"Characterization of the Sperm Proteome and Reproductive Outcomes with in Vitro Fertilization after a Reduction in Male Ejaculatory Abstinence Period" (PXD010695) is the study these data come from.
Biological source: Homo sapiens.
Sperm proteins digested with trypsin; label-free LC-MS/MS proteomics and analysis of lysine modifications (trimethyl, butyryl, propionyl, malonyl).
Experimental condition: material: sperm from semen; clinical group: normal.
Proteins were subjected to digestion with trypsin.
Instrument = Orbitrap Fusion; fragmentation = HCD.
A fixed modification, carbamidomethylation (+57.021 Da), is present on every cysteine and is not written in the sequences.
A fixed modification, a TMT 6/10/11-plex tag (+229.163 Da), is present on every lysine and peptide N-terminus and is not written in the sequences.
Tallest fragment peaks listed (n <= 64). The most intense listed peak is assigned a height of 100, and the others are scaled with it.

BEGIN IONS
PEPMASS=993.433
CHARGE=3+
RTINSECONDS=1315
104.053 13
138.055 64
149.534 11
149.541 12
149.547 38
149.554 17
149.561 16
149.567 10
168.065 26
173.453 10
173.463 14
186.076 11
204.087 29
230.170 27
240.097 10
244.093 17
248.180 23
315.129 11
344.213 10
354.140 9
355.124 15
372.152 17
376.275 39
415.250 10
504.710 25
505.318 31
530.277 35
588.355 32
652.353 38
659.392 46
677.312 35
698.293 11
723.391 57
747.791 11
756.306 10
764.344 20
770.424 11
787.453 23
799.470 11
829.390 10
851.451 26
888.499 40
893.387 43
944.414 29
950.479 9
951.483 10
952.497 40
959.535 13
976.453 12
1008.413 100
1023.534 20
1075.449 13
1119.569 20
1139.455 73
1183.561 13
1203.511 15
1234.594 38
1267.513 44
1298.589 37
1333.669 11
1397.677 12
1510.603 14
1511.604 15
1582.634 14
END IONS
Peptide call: NADM(ox)SEDMQQDAVDCATQAM(ox)EK
Probability correct: 99%
Molecular formula: C111[13C]8H194N30[15N]2O48S4; Monoisotopic mass: 2977.2815 Da; Bonds covered: 19 of 21; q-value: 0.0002; Source protein: Dynein light chain 2, cytoplasmic (DYNLL2, Q96FJ2); Location: 10-31; Observed mass: 2977.277 Da; Order not shown by the fragments: Q10-D11, A12-V13
Annotation: 104.053: immonium M; 230.170: whole tag; 244.093: QD internal; 315.129: QDA internal; 344.213: b1; 372.152: QQD internal; 376.275: y1; 415.250: b2; 505.318: y2; 530.277: b3; 588.355: y3-CH4SO; 652.353: y3; 659.392: y4-CH4SO; 677.312: b4; 723.391: y4; 764.344: b5; 787.453: y5-CH4SO; 829.390: b6-CH4SO; 851.451: y5; 888.499: y6-CH4SO; 893.387: b6; 944.414: b7-CH4SO; 952.497: y6; 959.535: y7-CH4SO; 1008.413: b7; 1023.534: y7; 1075.449: b8-CH4SO; 1119.569: y8-CH4SO; 1139.455: b8; 1183.561: y8; 1203.511: b9-CH4SO; 1234.594: y9-CH4SO; 1267.513: b9; 1298.589: y9; 1333.669: y10-CH4SO; 1510.603: b11; 1511.604: b11 iso1